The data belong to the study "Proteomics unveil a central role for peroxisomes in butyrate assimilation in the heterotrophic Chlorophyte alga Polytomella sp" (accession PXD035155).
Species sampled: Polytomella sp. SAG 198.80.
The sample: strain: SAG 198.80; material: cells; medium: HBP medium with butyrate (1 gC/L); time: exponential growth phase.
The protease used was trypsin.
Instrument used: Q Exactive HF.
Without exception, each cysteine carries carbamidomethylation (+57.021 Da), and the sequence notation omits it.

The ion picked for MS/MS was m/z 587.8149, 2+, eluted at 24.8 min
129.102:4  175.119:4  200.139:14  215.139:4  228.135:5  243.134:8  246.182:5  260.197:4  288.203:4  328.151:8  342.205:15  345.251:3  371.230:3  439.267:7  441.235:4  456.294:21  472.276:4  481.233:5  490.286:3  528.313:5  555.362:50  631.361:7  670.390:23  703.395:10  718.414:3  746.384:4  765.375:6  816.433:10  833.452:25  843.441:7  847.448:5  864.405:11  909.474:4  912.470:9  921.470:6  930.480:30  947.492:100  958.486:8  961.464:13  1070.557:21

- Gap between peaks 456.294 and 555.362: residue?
  The peaks are 99.068 apart, matching valine (V) with residue mass 99.068.

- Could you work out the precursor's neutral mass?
  1173.615 Da; that is (m/z − 1.00728) times 2.

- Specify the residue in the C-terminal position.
  Arginine, i.e. R.

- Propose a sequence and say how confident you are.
  NINYDVPLAR, probability 99%

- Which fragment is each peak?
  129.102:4[?]  175.119:4[y1]  200.139:14[a2]  215.139:4[?]  228.135:5[b2]  243.134:8[?]  246.182:5[?]  260.197:4[?]  288.203:4[?]  328.151:8[?]  342.205:15[?]  345.251:3[?]  371.230:3[?]  439.267:7[y4-NH3]  441.235:4[?]  456.294:21[y4]  472.276:4[?]  481.233:5[?]  490.286:3[?]  528.313:5[?]  555.362:50[y5]  631.361:7[?]  670.390:23[y6]  703.395:10[?]  718.414:3[?]  746.384:4[?]  765.375:6[?]  816.433:10[y7-NH3]  833.452:25[y7]  843.441:7[?]  847.448:5[?]  864.405:11[?]  909.474:4[?]  912.470:9[?]  921.470:6[?]  930.480:30[?]  947.492:100[y8]  958.486:8[?]  961.464:13[?]  1070.557:21[?]

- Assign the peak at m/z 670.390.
  For m/z 670.390, the assignment is y6: the last 6 residues (DVPLAR), charge 1+.

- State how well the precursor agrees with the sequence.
  Compared with the calculated m/z (587.8144), the error amounts to +0.9 ppm.